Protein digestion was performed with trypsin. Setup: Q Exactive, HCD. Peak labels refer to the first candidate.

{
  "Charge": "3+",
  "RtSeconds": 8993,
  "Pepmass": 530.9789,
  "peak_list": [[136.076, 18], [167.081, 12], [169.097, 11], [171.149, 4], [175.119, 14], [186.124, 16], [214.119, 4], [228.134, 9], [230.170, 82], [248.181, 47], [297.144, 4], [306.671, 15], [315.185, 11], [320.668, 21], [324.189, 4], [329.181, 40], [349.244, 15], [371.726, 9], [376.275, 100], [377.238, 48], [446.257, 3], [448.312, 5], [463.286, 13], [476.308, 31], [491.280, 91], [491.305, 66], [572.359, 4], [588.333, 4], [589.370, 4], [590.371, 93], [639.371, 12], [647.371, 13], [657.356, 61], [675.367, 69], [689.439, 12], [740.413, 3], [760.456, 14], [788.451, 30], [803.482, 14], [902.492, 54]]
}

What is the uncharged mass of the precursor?
1589.915 Da [(m/z − 1.00728) × 3].

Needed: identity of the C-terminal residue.
Lysine (K)

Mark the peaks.
376.28 -> y1, 491.31 -> y2, 590.37 -> y3, 689.44 -> y4, 803.48 -> y5, 377.24 -> b1, 491.28 -> b2, 588.33 -> b3, 675.37 -> b4, 788.45 -> b5, 902.49 -> b6, 572.36 -> y3-H2O, 657.36 -> b4-H2O, 349.24 -> a1, 463.29 -> a2, 647.37 -> a4, 760.46 -> a5, 186.12 -> internal NV-CO, 214.12 -> internal NV, 228.13 -> internal LN, 230.17 -> tag ion

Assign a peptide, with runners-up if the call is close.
{"[+229.1629]-FNPSLNVVDK[+229.1629]": "firm"}

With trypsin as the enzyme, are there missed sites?
None present.

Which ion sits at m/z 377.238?
m/z 377.238 = b1; the first residue (F), charge 1+.